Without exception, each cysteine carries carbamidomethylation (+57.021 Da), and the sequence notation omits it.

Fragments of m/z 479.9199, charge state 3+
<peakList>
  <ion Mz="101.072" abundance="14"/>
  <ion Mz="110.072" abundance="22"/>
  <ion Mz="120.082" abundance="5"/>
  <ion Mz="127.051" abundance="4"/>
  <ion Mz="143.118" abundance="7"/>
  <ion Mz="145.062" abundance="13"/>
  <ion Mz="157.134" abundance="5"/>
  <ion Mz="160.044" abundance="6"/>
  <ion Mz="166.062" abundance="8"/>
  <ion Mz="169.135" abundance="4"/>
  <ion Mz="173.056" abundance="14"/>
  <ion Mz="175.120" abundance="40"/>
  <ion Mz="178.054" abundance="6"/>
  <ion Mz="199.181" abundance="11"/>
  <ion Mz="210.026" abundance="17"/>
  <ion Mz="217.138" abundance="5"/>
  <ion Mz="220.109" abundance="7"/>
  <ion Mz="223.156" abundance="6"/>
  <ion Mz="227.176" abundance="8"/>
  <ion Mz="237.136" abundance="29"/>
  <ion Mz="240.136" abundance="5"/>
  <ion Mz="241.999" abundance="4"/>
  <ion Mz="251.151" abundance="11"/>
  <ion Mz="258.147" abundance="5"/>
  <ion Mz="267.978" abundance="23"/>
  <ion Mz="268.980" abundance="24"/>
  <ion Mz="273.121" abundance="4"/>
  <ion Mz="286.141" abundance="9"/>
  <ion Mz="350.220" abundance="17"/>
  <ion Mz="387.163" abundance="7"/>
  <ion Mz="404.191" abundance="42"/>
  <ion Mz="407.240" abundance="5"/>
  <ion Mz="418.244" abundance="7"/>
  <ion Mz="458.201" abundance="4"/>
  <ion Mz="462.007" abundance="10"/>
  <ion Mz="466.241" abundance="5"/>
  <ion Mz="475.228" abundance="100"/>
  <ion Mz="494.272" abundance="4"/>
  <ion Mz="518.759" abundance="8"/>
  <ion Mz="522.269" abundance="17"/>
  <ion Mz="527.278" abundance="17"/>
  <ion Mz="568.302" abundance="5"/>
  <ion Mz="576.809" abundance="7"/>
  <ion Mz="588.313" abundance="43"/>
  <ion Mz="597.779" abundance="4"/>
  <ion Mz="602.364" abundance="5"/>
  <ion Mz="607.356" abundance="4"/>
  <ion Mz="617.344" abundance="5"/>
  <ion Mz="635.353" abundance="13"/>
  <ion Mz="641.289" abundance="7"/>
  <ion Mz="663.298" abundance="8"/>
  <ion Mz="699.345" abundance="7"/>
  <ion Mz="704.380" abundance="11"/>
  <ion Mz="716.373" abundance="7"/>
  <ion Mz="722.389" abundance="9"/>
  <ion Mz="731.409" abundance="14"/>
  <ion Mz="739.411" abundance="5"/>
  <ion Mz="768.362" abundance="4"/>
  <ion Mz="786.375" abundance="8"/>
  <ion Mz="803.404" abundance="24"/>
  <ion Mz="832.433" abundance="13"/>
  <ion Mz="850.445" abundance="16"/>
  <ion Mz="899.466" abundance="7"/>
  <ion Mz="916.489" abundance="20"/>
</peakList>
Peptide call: DGLVHISQLANDR, almost certain, 99%
Formula: C60H100N20O21; Explained intensity: 74%; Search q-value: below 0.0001; Precursor neutral mass: 1436.738 Da
Fragment ions:
| m/z | ion |
|---|---|
| 175.120 | y1 |
| 404.191 | y3 |
| 475.228 | y4 |
| 588.313 | y5 |
| 716.373 | y6 |
| 803.404 | y7 |
| 916.489 | y8 |
| 527.278 | y9++ |
| 576.809 | y10++ |
| 173.056 | b2 |
| 286.141 | b3 |
| 522.269 | b5 |
| 635.353 | b6 |
| 722.389 | b7 |
| 850.445 | b8 |
| 273.121 | y2-NH3 |
| 387.163 | y3-NH3 |
| 458.201 | y4-NH3 |
| 699.345 | y6-NH3 |
| 786.375 | y7-NH3 |
| 899.466 | y8-NH3 |
| 518.759 | y9-NH3++ |
| 568.302 | y10-NH3++ |
| 617.344 | b6-H2O |
| 704.380 | b7-H2O |
| 832.433 | b8-H2O |
| 145.062 | a2 |
| 258.147 | a3 |
| 494.272 | a5 |
| 607.356 | a6 |
| 223.156 | int(HI-CO) |
| 237.136 | int(VH) |
| 251.151 | int(HI) |
| 350.220 | int(LVH) |
| 407.240 | int(GLVH) |
| 466.241 | int(HISQ) |
| 101.072 | Imm-Q |
| 110.072 | Imm-H |

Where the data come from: Enzyme: trypsin. Data were collected on Q Exactive.